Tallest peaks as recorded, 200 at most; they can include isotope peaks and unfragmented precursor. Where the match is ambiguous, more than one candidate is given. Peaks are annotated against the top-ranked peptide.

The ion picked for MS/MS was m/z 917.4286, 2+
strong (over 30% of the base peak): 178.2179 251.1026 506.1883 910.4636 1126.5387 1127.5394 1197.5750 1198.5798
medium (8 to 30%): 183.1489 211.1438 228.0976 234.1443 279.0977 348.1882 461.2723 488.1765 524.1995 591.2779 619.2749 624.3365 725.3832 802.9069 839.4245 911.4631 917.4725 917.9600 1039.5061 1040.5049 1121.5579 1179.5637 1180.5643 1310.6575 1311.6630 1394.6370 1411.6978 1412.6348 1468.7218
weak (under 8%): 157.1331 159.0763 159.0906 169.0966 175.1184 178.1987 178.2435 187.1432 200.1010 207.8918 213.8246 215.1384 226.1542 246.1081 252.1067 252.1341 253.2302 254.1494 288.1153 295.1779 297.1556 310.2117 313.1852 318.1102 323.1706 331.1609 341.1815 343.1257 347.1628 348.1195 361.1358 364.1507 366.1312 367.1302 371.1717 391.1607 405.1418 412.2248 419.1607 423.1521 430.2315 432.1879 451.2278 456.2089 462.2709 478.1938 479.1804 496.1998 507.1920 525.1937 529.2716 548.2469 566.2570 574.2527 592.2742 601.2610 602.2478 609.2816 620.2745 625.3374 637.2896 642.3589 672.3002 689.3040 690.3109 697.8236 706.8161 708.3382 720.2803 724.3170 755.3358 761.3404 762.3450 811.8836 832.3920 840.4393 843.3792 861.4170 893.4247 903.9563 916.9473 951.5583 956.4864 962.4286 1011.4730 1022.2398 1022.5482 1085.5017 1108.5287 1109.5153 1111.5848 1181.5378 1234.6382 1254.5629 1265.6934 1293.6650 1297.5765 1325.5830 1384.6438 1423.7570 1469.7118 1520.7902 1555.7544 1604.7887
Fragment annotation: 234.1443: y2 +SK; 348.1882: y3 +N; 461.2723: y4 +L; 624.3365: y5 +Y; 725.3832: y6 +T; 839.4245: y7 +N; 910.4636: y8 +A; 1039.5061: y9 +E; 1126.5387: y10 +S; 1197.5750: y11 +A; 1310.6575: y12 +I; 1411.6978: y13 +T; 1468.7218: y14 +G; 1555.7544: y15 +S; 279.0977: b2 +DY; 366.1312: b3 +S; 423.1521: b4 +G; 524.1995: b5 +T; 637.2896: b6 +I; 331.1609: y3-NH3; 1108.5287: y10-H2O; 1109.5153: y10-NH3; 1179.5637: y11-H2O; 348.1195: b3-H2O; 405.1418: b4-H2O; 506.1883: b5-H2O; 619.2749: b6-H2O; 251.1026: a2; 159.0763: internal GT; 187.1432: internal TI-CO; 215.1384: internal TI; 228.0976: internal SGT-H2O; 246.1081: internal SGT; 252.1067: a2 iso1; 507.1920: b5-H2O iso1; 620.2745: b6-H2O iso1; 625.3374: y5 iso1; 911.4631: y8 iso1; 1040.5049: y9 iso1; 1127.5394: y10 iso1; 1198.5798: y11 iso1; 1311.6630: y12 iso1
Possible identities:
* DYSGTIASEANTYLNSK - 0.99
Chemical formula: C78H120N20O31; Explained intensity: 56%; Stretches of unproven order: D1-Y2, S16-K17

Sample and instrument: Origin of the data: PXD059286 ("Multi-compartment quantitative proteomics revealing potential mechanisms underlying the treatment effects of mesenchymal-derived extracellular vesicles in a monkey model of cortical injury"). Taxon: Macaca mulatta. Sample details: material: depleted plasma; health: cortical injury of primary motor cortex; time: 14 days after injury (before second infusion). Digestion was done with trypsin. Acquisition: HCD on Orbitrap Fusion Lumos.